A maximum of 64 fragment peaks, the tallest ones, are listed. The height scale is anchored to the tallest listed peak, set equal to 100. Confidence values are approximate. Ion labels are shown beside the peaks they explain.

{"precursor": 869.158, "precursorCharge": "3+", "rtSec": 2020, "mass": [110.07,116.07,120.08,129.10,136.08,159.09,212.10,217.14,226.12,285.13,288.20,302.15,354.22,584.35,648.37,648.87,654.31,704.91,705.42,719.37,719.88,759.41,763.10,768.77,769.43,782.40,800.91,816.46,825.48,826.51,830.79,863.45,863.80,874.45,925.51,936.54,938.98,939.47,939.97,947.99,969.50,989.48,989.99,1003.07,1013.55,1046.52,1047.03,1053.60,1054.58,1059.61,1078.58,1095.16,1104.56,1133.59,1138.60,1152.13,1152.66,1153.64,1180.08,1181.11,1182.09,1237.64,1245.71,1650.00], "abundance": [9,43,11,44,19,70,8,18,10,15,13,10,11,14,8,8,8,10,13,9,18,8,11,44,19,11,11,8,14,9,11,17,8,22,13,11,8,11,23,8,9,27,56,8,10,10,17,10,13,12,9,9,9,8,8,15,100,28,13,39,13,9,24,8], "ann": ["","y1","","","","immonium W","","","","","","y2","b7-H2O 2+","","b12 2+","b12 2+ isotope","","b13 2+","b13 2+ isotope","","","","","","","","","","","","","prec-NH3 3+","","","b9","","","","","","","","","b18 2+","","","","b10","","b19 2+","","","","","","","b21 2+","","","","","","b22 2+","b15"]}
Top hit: SGIIRPTAEKLEILKPQ[Deamidated]ELADWP
ID confidence: 65%
Also possible: SGIIRPTAEKLEILKPQELADWP isolated at M+1 10%
A deamidated peptide is hard to tell from a heavier isotope of the unmodified one.

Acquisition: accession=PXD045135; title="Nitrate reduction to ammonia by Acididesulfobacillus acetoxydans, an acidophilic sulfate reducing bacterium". Sample species: Acididesulfobacillus acetoxydans. Sample conditions: strain: DSM 29876; material: cells; medium: anoxic basal medium with glycerol and yeast extract; time: mid-exponential phase; treatment: sulfate as electron acceptor (20 mM sulfate). Proteolysis: trypsin. Fragment spectra were generated by HCD and measured on Orbitrap Exploris 480.